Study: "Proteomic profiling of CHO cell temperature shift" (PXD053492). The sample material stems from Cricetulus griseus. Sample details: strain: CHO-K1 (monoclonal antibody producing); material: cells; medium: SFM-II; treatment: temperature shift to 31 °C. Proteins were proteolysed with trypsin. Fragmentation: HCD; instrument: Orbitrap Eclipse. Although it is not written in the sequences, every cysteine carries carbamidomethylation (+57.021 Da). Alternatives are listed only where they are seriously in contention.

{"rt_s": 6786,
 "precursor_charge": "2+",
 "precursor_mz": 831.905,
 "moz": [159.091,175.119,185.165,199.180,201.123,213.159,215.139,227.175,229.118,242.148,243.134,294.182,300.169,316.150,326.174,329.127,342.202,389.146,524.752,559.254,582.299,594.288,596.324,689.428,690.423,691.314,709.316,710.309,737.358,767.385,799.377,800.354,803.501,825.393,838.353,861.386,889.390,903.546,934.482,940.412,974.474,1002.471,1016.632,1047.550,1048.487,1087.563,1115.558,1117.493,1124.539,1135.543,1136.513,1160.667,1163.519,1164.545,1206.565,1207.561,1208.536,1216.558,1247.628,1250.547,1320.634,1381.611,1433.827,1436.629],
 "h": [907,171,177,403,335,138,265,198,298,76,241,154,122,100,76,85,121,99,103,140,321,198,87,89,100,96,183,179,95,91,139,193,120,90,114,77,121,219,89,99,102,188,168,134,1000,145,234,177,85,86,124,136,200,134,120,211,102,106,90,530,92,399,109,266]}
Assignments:
  594.288 y_5+
  709.316 y_6+
  838.353 y_7+
  1048.487 y_9+
  524.752 y_9++
  1163.519 y_10+
  1250.547 y_11+
  1436.629 y_12+
  227.175 b_2+
  691.314 y_6-H2O+
  710.309 y_12-NH3++
  199.180 a_2+
  389.146 WSD internal
  159.091 immonium W
Sequence: ILWSDPLEDFGNEK
Confidence in the match: almost certain
PTMs: none | Molecular formula: C76H111N17O25 | Theoretical neutral mass: 1661.7937 Da | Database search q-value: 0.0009